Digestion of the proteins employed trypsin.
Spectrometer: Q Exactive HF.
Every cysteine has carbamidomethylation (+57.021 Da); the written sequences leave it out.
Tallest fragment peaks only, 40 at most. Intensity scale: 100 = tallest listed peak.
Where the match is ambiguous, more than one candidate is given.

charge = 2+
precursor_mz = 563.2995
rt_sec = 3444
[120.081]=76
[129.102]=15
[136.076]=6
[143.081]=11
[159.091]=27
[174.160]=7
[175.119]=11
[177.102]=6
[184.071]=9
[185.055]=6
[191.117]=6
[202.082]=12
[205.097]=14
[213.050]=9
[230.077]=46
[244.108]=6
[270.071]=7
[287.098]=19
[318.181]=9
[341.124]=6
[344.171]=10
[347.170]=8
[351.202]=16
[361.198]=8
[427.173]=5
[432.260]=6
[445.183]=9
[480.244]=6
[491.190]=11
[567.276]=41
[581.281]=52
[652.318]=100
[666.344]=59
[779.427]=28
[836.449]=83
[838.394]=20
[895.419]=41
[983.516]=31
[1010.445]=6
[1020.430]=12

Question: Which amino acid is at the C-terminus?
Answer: Residue: lysine (K).

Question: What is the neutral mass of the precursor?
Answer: The expression (m/z − 1.00728) × 2 evaluates to 1124.584 Da.

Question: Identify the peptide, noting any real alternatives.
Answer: AAFGLVSEGFK (prob. 99%)

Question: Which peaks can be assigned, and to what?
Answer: imm(F) (120.081), y(1)-H2O (129.102), b(2) (143.081), int(FG-CO) (177.102), int(FG) (205.097), int(FGL) (318.181), b(4) (347.170), y(3) (351.202), y(4) (480.244), y(5) (567.276), y(6) (666.344), y(7) (779.427), y(8) (836.449), y(9) (983.516)
Looks chimeric with: NDGWAGYWR [z=2] - y(1) (175.119), b(2) (230.077), b(3) (287.098), y(2) (361.198), y(4) (581.281), y(5) (652.318), y(6) (838.394), y(7) (895.419), y(8) (1010.445)